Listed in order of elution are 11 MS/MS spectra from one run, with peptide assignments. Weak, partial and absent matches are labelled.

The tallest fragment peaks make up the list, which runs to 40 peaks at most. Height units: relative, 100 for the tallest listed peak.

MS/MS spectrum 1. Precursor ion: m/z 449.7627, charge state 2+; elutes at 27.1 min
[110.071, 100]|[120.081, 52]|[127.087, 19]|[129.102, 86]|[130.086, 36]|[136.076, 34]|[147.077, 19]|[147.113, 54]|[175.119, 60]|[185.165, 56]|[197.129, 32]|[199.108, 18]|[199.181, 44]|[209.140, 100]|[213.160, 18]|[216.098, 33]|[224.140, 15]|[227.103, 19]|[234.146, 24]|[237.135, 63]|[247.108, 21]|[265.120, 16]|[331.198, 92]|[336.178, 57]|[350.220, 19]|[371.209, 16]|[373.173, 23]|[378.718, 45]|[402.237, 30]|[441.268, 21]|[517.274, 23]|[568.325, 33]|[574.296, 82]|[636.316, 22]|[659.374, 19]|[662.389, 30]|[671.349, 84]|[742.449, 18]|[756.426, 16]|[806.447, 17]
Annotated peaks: y(1) +K = 147.113, y(2) +S = 234.146, y(3) +P = 331.198, y(4) +A = 402.237, y(6) +IF = 662.389, b(2) +HV = 237.135, b(3) +I = 350.220, b(5) +FA = 568.325, y(1)-H2O = 129.102, y(1)-NH3 = 130.086, a(2) = 209.140, int. VI-CO = 185.165, int. VI = 213.160, imm. H = 110.071, imm. F = 120.081
Candidates:
- HVIFAPSK (almost certain, 99%)
Intensity explained: 51%

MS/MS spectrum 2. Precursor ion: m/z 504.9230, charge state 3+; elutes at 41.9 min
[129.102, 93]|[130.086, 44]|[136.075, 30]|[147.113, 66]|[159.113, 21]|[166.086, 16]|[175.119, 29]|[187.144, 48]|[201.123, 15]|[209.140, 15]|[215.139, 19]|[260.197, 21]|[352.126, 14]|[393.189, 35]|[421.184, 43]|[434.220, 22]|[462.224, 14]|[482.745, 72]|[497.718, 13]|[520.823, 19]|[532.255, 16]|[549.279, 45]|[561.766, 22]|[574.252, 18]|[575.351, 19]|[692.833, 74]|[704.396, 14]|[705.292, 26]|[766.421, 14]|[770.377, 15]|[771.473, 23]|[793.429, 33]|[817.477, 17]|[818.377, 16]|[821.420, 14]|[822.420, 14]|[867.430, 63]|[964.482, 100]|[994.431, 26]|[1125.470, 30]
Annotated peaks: y(1) +K = 147.113, y(2) +I = 260.197, y(6) = 770.377, y(7) +P = 867.430, y(7)(2+) = 434.220, y(8) +P = 964.482, y(8)(2+) = 482.745, y(12)(2+) = 692.833, y(12)(3+) = 462.224, b(5) = 549.279, y(1)-H2O = 129.102, y(1)-NH3 = 130.086, b(5)-NH3 = 532.255, int. PADH = 421.184, int. PPYAEM(+15.99) = 705.292, imm. Y = 136.075
Candidates:
- KPADHPPYAEM(+15.99)IK (almost certain, 99%)
Intensity explained: 60%

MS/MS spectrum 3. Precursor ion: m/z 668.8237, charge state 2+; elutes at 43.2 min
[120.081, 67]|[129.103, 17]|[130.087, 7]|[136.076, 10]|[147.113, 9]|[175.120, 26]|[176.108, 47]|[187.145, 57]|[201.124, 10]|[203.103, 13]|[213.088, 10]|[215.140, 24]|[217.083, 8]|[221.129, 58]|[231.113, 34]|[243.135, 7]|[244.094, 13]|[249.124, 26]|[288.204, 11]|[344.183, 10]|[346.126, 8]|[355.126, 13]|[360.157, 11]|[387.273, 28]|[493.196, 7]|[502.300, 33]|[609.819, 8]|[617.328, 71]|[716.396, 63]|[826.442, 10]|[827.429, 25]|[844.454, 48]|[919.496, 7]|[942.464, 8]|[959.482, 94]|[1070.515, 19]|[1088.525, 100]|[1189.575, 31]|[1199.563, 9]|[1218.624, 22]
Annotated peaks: y(1) +R = 175.120, y(2) +L = 288.204, y(3) +V = 387.273, y(4) +D = 502.300, y(5) +D = 617.328, y(6) +V = 716.396, y(7) +Q = 844.454, y(8) +D = 959.482, y(9) +E = 1088.525, y(10) +T = 1189.575, b(2) +FT = 249.124, b(4) +ED = 493.196, y(7)-H2O = 826.442, y(7)-NH3 = 827.429, y(8)-NH3 = 942.464, y(9)-H2O = 1070.515, b(2)-H2O = 231.113, b(3)-H2O = 360.157, a(2) = 221.129, int. DQ = 244.094, int. TED = 346.126, imm. F = 120.081
Candidates:
- FTEDQVDDVLR (almost certain, 99%)
Intensity explained: 73%

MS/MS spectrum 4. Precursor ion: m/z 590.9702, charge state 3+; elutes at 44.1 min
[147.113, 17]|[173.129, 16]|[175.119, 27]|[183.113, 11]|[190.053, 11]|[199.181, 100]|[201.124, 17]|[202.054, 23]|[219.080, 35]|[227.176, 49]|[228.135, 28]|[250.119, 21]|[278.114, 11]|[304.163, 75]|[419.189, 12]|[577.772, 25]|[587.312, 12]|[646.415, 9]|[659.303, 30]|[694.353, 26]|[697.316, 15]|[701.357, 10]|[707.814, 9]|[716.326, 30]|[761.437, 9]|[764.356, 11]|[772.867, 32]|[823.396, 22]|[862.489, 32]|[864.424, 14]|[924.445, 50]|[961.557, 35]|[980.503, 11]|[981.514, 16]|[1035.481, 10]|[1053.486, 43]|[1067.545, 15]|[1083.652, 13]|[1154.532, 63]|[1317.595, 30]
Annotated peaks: y(1) +R = 175.119, y(2) +E = 304.163, y(3) +D = 419.189, y(5) +FK = 694.353, y(6) +E = 823.396, y(7) +T = 924.445, y(8) +E = 1053.486, y(9) +T = 1154.532, y(9)(2+) = 577.772, y(10) +Y = 1317.595, y(10)(2+) = 659.303, y(11)(2+) +N = 716.326, y(12)(2+) +L = 772.867, b(2) +LL = 227.176, y(8)-H2O = 1035.481, y(11)-NH3(2+) = 707.814, y(12)-NH3(2+) = 764.356, a(2) = 199.181, int. LN = 228.135, int. NY-CO = 250.119, int. NY = 278.114
Candidates:
- LLLNYTETEFKDER (almost certain, 99%)
Intensity explained: 69%

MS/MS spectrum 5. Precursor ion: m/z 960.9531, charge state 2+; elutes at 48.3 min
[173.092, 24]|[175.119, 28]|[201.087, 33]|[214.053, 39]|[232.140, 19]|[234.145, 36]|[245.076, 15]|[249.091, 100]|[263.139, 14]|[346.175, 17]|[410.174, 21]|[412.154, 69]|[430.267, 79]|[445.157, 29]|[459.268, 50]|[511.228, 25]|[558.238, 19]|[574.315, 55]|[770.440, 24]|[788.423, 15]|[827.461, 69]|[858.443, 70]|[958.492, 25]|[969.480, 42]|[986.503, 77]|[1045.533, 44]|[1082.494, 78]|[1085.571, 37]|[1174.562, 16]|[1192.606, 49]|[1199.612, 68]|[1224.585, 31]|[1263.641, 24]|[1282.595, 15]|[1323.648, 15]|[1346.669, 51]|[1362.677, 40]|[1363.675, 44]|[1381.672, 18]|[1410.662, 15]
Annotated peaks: y(2) +SK = 234.145, y(4) +PV = 430.267, y(6) +GS = 574.315, y(8) +PV = 770.440, y(9) +G = 827.461, y(11) +SM = 1045.533, y(12) +F = 1192.606, y(13) +A = 1263.641, y(14) +M(+15.99) = 1410.662, b(2) +TM(+15.99) = 249.091, b(3) +Y = 412.154, b(4) +V = 511.228, int. YV = 263.139, int. M(+15.99)YV = 410.174
Candidates:
- TM(+15.99)YVM(+15.99)AFSMGPVGSPVSK (almost certain, 99%)
Intensity explained: 41%

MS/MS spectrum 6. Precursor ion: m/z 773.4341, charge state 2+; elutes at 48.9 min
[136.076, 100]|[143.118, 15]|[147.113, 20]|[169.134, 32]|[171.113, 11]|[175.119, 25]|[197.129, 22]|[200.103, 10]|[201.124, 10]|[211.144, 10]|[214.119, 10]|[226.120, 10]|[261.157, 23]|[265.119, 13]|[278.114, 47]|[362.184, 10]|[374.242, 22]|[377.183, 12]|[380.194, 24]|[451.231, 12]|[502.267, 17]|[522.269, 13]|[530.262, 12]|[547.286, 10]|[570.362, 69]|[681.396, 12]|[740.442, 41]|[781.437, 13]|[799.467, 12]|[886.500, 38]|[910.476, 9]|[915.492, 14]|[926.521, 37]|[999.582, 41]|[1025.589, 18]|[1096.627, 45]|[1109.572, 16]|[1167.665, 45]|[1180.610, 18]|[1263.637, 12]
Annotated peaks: y(1) +K = 147.113, y(2) +N = 261.157, y(3) +L = 374.242, y(5) +PV = 570.362, y(7) +TQ = 799.467, y(8) +S = 886.500, y(9) +L = 999.582, b(2) +GI = 171.113, b(5) +YNV = 547.286, y(6)-NH3 = 681.396, b(5)-NH3 = 530.262, a(2) = 143.118, int. PV-CO = 169.134, int. PV = 197.129, int. LS = 201.124, int. NV = 214.119, int. QP = 226.120, int. YN = 278.114, int. YNV = 377.183, imm. Y = 136.076
Candidates:
- GIYNVLSTQPVLNK (about even, 50%)
- GLYNVLSTQPVLNK (about even, 50%)

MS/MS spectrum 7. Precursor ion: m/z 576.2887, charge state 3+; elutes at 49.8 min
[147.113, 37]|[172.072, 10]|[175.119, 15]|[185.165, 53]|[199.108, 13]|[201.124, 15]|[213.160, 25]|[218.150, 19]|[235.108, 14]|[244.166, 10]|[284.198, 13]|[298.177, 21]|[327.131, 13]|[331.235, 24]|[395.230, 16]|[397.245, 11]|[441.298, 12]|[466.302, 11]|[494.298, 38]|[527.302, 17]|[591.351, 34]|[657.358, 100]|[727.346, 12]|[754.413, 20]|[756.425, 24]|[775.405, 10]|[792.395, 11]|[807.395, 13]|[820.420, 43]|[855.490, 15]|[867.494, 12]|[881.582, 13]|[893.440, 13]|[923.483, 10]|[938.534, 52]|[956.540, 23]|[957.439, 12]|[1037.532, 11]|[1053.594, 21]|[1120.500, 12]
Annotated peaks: y(1) +R = 175.119, y(5) = 727.346, y(7) +TE = 957.439, y(8) +Y = 1120.500, y(6)-CH4SO = 792.395, y(7)-CH4SO = 893.440
Candidates:
- LKVEHYTEYEM(+15.99)IR (highly likely, 90%)
Intensity explained: 9%

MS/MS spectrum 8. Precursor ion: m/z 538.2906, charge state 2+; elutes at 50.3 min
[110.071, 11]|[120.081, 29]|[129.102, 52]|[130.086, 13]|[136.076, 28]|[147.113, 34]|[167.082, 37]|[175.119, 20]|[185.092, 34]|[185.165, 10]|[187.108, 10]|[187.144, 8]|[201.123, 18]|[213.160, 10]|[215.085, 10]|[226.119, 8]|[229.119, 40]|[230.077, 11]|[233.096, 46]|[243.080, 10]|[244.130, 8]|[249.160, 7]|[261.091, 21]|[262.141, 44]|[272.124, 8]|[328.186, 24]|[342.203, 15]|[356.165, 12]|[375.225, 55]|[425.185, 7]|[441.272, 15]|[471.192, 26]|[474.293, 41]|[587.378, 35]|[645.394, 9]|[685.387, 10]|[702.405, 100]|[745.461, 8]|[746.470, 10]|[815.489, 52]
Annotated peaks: y(1) +K = 147.113, y(2) +D = 262.141, y(3) +L = 375.225, y(4) +V = 474.293, y(5) +L = 587.378, y(6) +D = 702.405, y(7) +I = 815.489, b(2) +EM = 261.091, y(1)-H2O = 129.102, y(1)-NH3 = 130.086, y(2)-H2O = 244.130, b(2)-H2O = 243.080, b(3)-H2O = 356.165, b(4)-H2O = 471.192, a(2) = 233.096, int. LV-CO = 185.165, int. ID-CO = 201.123, int. LV = 213.160, int. ID = 229.119, int. DLV = 328.186, int. IDL = 342.203, int. IDLV = 441.272
Candidates:
- EMIDLVLDK (almost certain, 99%)
Intensity explained: 72%

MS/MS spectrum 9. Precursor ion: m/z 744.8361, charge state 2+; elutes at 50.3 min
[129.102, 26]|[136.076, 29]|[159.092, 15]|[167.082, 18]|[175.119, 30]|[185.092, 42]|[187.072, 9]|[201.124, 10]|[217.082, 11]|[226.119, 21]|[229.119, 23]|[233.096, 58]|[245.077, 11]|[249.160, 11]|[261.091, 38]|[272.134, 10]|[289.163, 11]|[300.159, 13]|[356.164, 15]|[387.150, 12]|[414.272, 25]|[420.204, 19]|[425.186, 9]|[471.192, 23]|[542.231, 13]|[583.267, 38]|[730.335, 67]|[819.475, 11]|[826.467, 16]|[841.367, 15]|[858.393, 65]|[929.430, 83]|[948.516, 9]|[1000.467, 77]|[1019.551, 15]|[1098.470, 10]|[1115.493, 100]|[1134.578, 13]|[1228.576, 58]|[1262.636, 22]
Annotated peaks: y(1) +R = 175.119, y(2) +N = 289.163, y(3) +M = 420.204, y(4) +Y = 583.267, y(5) +F = 730.335, y(6) +Q = 858.393, y(7) +A = 929.430, y(8) +A = 1000.467, y(9) +D = 1115.493, y(10) +L = 1228.576, b(2) +EM = 261.091, y(2)-NH3 = 272.134, y(6)-NH3 = 841.367, y(9)-NH3 = 1098.470, b(3)-H2O = 356.164, b(4)-H2O = 471.192, b(5)-H2O = 542.231, a(2) = 233.096, int. DA = 187.072, int. LD-CO = 201.124, int. LD = 229.119, imm. Y = 136.076
Candidates:
- EMLDAAQFYMNR (almost certain, 99%)
Intensity explained: 73%

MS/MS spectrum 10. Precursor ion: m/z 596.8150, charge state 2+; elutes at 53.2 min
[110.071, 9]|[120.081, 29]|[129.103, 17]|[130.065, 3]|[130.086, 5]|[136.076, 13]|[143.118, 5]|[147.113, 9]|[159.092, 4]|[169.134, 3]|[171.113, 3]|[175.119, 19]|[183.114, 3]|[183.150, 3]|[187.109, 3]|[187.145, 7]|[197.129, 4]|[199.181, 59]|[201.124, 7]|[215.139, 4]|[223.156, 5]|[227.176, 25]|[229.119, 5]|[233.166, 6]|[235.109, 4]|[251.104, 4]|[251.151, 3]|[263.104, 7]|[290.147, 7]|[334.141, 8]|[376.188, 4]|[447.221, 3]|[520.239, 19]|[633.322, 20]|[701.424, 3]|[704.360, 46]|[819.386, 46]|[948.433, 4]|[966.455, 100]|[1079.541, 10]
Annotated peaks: y(1) +R = 175.119, y(2) +D = 290.147, y(4) +TE = 520.239, y(5) +L = 633.322, y(6) +A = 704.360, y(7) +D = 819.386, y(8) +F = 966.455, y(9) +L = 1079.541, b(2) +LL = 227.176, a(2) = 199.181, int. LT-CO = 187.145, int. LT-H2O = 197.129, int. LT = 215.139, int. FD-CO = 235.109, int. FD = 263.104, int. FDA = 334.141, int. LFD = 376.188, imm. F = 120.081
Candidates:
- LLFDALTEDR (almost certain, 99%)
Intensity explained: 78%

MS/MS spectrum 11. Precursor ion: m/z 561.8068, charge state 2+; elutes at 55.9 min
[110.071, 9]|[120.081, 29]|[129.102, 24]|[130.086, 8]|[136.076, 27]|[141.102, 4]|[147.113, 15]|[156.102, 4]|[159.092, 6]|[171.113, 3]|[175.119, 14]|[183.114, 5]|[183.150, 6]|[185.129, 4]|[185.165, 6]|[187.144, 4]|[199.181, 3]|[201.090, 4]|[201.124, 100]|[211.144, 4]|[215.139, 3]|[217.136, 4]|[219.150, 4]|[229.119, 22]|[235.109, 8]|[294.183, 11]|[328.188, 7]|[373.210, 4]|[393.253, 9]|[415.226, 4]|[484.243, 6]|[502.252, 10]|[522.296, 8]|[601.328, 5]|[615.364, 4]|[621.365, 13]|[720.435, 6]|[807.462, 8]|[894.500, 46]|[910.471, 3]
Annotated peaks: y(1) +K = 147.113, y(2) +F = 294.183, y(3) +V = 393.253, y(4) +E = 522.296, y(5) +V = 621.365, y(6) +V = 720.435, y(7) +S = 807.462, y(8) +S = 894.500, b(2) +DI = 229.119, b(5) +SSV = 502.252, b(6) +V = 601.328, y(1)-H2O = 129.102, y(1)-NH3 = 130.086, b(5)-H2O = 484.243, a(2) = 201.124, int. VVE = 328.188, int. SSVV = 373.210, imm. F = 120.081
Candidates:
- DISSVVEVFK (almost certain, 99%)
Intensity explained: 71%

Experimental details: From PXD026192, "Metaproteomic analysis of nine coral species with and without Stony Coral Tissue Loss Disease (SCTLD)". Experimental condition: organism: Pseudodiploria clivosa; material: coral nubbin (tissue with skeleton). Digestion: trypsin. Which instrument? Orbitrap Fusion Lumos.